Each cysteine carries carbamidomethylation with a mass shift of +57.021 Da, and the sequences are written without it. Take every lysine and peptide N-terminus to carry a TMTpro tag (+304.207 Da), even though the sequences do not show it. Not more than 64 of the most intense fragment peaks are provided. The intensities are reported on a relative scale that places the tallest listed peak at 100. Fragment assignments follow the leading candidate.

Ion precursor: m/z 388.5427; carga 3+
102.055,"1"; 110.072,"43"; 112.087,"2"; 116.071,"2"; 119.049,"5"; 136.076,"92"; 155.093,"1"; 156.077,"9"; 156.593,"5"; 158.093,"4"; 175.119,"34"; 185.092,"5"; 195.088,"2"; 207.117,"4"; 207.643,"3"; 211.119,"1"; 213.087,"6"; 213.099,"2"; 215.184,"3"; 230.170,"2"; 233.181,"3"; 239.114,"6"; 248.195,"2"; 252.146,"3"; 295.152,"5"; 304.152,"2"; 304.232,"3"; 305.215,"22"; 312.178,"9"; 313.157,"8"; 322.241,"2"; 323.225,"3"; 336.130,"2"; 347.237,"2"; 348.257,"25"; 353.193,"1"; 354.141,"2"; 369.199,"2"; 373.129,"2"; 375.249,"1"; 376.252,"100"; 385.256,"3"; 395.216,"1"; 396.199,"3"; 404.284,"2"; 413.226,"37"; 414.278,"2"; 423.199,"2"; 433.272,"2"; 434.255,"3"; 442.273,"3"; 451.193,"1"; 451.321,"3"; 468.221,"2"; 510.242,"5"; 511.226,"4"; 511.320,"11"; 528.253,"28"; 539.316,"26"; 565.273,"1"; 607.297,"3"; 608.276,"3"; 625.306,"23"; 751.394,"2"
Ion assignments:
m/z 175.119: y1+ +R
m/z 312.178: y2+ +H
m/z 156.593: y2++
m/z 413.226: y3+ +T
m/z 207.117: y3++
m/z 528.253: y4+ +D
m/z 625.306: y5+ +P
m/z 313.157: y5++
m/z 376.252: b1+ +A
m/z 539.316: b2+ +Y
m/z 751.394: b4+ +PD
m/z 158.093: y1-NH3+
m/z 295.152: y2-NH3+
m/z 395.216: y3-H2O+
m/z 396.199: y3-NH3+
m/z 510.242: y4-H2O+
m/z 511.226: y4-NH3+
m/z 607.297: y5-H2O+
m/z 608.276: y5-NH3+
m/z 304.152: y5-H2O++
m/z 348.257: a1+
m/z 511.320: a2+
m/z 185.092: internal-PD-CO
m/z 211.119: internal-TH-CO
m/z 213.087: internal-PD
m/z 239.114: internal-TH
m/z 336.130: internal-DTH-H2O
m/z 354.141: internal-DTH
m/z 451.193: internal-PDTH
m/z 110.072: H immonium
m/z 112.087: R-NH3 immonium
m/z 136.076: Y immonium
m/z 305.215: whole tag
Ranked matches: {"AYPDTHR": 0.99}
PTMs: only the fixed ones; Precursor mass error: +0.6 ppm; Bond coverage: 6 of 6; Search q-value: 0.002; Order not shown by the fragments: none

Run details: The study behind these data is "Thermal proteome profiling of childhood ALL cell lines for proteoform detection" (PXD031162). The sample material stems from Homo sapiens. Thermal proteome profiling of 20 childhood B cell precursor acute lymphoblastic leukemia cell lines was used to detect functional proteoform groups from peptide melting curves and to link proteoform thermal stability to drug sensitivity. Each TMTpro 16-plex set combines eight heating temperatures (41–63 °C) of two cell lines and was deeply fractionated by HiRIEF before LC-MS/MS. The digest was prepared with trypsin. Mass spectrometer: Q Exactive HF. Fragmentation method: HCD.